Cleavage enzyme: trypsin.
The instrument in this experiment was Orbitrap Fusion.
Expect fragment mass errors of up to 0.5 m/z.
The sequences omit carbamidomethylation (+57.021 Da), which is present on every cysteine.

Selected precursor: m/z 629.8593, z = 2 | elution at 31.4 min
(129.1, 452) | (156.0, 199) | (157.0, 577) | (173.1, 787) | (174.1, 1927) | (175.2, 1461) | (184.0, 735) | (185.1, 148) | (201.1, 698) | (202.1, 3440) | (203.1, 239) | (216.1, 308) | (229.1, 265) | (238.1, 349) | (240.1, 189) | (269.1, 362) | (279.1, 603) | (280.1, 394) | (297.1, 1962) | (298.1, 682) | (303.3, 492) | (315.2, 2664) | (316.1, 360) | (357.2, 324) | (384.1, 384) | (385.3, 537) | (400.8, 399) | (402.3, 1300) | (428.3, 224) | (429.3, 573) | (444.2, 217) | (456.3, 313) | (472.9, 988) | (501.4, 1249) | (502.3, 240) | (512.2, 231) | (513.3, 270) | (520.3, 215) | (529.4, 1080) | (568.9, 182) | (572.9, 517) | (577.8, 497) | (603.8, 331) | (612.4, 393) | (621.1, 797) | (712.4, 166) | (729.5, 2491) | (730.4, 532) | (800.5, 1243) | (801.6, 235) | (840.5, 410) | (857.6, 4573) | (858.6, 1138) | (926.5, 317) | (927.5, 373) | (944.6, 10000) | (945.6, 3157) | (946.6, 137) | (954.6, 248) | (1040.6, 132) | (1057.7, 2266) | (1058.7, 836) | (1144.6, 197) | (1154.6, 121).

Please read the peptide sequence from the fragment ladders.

The precursor sits at m/z 629.8593 with charge 2+, so the neutral mass is 1257.704 Da.

y ladder, starting at 19.018 for water plus a proton, read from the C-terminus:
y1 175.2: +156.2 = R
y2 303.3: +128.1 = K/Q
y4 501.4: +198.1 = a gap (could be P + T, or V + V, in either order)
y6 729.5: +228.1 = a gap (could be D + L/I, or E + V, or M + P, or N + N, in either order)
y7 800.5: +71.0 = A
y8 857.6: +57.1 = G
y9 944.6: +87.0 = S
y10 1057.7: +113.1 = L/I
The last y ion falls 201.0 short of MH+, which corresponds to a gap (could be N + S, in either order)

Start at 1.007 (a proton) and follow the b series from the N-terminus:
b2 202.1: +201.1 = a gap (could be N + S, in either order)
b3 315.2: +113.1 = L/I

From these steps alone: <201.1>LSGA<228.1><198.1>(K/Q)R. L stands for leucine or isoleucine, which have the same mass.

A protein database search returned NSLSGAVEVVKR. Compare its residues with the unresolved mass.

201.1 Da is NS, whose residues add up to 201.075.
228.1 Da is VE, whose residues add up to 228.111.
198.1 Da is VV, whose residues add up to 198.137.
Its calculated mass is 1257.704 Da, and the precursor gives 1257.704.

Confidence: 99%
Peaks accounted for: a2+ 174.1, y1+ 175.2, b2-H2O+ 184.0, b2+ 202.1, b3-H2O+ 297.1, y2+ 303.3, b3+ 315.2, y7++ 400.8, y3+ or b4+ 402.3, y8++ 429.3, y9++ 472.9, y4+ 501.4, b6-NH3+ 513.3, y10++ 529.4, y11++ 572.9, y6+ 729.5, y7+ 800.5, y7+ 13C 801.6, y8+ 857.6, y8+ 13C 858.6, y9-H2O+ 926.5, y9-NH3+ 927.5, y9+ 944.6, y9+ 13C 945.6, y10+ 1057.7, y10+ 13C 1058.7